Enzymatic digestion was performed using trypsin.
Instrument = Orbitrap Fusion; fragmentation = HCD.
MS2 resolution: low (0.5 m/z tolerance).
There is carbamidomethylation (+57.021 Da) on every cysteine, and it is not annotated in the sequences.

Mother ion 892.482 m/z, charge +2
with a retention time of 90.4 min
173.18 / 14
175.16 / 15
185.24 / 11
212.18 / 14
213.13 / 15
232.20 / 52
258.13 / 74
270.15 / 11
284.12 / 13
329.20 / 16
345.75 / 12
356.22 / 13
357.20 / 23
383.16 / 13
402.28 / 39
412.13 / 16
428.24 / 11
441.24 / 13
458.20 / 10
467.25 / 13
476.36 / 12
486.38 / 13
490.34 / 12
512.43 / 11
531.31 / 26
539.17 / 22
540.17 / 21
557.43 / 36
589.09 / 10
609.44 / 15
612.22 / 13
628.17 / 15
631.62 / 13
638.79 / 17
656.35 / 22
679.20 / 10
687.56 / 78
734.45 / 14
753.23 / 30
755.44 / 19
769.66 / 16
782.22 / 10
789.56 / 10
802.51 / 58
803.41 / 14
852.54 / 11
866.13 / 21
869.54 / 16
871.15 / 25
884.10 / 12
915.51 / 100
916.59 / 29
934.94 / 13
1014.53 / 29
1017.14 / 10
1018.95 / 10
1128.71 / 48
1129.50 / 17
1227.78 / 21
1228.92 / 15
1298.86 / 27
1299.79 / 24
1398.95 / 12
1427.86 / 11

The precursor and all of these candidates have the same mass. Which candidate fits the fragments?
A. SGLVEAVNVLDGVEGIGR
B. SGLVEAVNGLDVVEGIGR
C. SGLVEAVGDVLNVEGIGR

A fits best. The counts of b and y ions that match are 19 for A, 14 for B and 13 for C.

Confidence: firm
Explained peaks: y1 at 175.16, y2 at 232.20, b3 at 258.13, a4 at 329.20, b4 at 357.20, y4 at 402.28, a5 or y9^2+ at 458.20, b5 at 486.38, y5 at 531.31, b6 at 557.43, b7 at 656.35, y7 at 687.56, y8 at 802.51, y8 M+1 at 803.41, b9-NH3 at 852.54, b9 at 869.54, y9 at 915.51, y9 M+1 at 916.59, y10 at 1014.53, y11 at 1128.71, y12 at 1227.78, y12 M+1 at 1228.92, y13 at 1298.86, y13 M+1 at 1299.79, y14 at 1427.86